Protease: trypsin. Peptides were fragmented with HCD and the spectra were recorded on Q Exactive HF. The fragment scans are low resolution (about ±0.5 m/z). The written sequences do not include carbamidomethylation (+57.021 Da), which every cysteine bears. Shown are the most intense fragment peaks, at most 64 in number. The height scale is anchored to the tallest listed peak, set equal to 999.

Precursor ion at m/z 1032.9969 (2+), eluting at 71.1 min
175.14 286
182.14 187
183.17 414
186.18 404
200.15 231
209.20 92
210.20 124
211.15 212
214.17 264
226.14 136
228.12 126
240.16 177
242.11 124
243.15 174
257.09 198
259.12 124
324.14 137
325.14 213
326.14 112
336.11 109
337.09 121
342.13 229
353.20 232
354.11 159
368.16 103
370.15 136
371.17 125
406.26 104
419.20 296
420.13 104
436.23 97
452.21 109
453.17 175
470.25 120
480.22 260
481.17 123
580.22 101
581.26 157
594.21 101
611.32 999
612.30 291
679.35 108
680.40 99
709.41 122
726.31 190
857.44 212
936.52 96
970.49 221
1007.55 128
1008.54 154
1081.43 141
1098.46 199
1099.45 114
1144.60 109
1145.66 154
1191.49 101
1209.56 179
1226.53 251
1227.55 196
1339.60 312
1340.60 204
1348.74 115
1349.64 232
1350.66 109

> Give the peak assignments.
y5 at 611.32; y11 at 1339.60; y5+i at 612.30; y1 at 175.14; y4 at 480.22; y10 at 1226.53; a2 at 200.15; b3 at 342.13; y8 at 970.49; b3-17 at 325.14; b2-17 at 211.15; y7 at 857.44; y11+i at 1340.60; y9 at 1098.46; y10+i at 1227.55; y6 or b6 at 726.31; b4-17 at 453.17; b5-17 at 581.26; y9-17 at 1081.43; b3-18 at 324.14; b2 at 228.12; y2-17 at 259.12; b4 at 470.25; y9+i at 1099.45; b4-18 at 452.21; b5-18 at 580.22; b10-17 at 1191.49; y5-17 at 594.21

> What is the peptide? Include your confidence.
#1 QVNQQQLQQLMDMGFTR - 99%